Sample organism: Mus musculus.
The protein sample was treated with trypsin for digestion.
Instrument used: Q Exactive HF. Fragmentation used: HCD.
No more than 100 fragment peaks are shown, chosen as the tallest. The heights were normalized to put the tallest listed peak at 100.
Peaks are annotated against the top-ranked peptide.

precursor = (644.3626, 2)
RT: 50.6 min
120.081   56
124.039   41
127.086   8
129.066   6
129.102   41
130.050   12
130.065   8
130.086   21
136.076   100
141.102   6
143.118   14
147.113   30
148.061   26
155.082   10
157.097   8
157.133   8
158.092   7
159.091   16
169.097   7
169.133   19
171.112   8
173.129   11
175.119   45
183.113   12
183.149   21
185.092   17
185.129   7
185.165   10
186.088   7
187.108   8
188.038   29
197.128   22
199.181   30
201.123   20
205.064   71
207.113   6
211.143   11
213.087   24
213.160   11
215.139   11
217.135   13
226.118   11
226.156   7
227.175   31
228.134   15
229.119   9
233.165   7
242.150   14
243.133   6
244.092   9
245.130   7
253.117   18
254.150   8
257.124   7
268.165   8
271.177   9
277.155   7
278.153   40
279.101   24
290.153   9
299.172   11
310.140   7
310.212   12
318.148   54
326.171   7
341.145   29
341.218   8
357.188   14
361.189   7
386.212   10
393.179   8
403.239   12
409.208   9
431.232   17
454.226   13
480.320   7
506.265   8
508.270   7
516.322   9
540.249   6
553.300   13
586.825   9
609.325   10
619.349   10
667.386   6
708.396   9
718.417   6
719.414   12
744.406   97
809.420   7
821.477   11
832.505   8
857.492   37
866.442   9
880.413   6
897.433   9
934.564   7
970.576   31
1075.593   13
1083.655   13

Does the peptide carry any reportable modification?
Yes; oxidation on M2.

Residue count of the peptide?
It contains 11 residues.

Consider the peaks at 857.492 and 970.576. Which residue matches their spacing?
The separation is 113.084, consistent with leucine or isoleucine (L/I) at residue mass 113.084.

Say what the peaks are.
y1-NH3 at 158.092; y1 at 175.119; b2 at 205.064; b3-CH4SO at 254.150; a3 at 290.153; int LPV at 310.212; b3 at 318.148; a4 at 403.239; b4 at 431.232; b5-CH4SO at 480.320; y6 at 744.406; y7 at 857.492; y8 at 970.576; y9 at 1083.655

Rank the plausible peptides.
GM[Oxidation]ILLPVIMER
ID confidence: high

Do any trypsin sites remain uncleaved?
No missed sites.

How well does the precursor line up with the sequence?
The calculated m/z equals 644.3618; accordingly, the error equals +1.2 ppm.

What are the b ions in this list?
b2, b3 and b4.

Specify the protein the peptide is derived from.
Sideroflexin-2 (Sfxn2, Q925N2), residues 239 to 249.